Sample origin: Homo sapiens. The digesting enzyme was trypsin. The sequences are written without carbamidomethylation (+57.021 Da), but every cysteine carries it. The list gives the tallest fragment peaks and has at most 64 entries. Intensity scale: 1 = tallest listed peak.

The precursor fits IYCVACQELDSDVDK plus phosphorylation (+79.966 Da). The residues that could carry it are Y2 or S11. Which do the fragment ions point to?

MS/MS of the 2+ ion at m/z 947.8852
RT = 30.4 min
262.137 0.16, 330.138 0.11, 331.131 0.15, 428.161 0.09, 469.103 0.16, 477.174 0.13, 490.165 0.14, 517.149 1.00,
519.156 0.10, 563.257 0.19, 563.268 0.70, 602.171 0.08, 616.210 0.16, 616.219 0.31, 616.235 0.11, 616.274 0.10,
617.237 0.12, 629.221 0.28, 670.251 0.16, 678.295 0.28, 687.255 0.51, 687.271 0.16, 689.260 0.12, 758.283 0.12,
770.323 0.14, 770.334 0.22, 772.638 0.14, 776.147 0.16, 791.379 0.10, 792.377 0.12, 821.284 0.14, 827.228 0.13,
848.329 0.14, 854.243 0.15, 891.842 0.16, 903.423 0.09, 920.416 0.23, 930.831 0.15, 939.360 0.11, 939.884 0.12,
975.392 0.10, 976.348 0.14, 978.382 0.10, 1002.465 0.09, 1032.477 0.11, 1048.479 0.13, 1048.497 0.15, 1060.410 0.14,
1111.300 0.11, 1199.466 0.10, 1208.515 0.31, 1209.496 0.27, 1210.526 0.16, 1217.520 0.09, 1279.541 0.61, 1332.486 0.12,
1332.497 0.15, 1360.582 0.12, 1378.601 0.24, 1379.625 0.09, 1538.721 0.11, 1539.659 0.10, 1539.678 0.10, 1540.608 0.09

Evidence: b3 at 517.149, y5 at 563.268 and y11 at 1279.541. Fits Y2. Does not fit S11. Assigned site Y2: IY(ph)CVACQELDSDVDK.

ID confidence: 99%
Peak assignments:
m/z 517.149: b3
m/z 563.268: y5
m/z 1279.541: y11
m/z 687.255: b5
m/z 1208.515: y10
m/z 616.219: b4
m/z 678.295: y6
m/z 1378.601: y12
m/z 920.416: y8
m/z 262.137: y2
m/z 1332.497: b10
m/z 1048.479: y9
m/z 1360.582: y12-H2O
m/z 939.360: precursor-NH3 2+
m/z 1199.466: b9-H2O
m/z 791.379: y7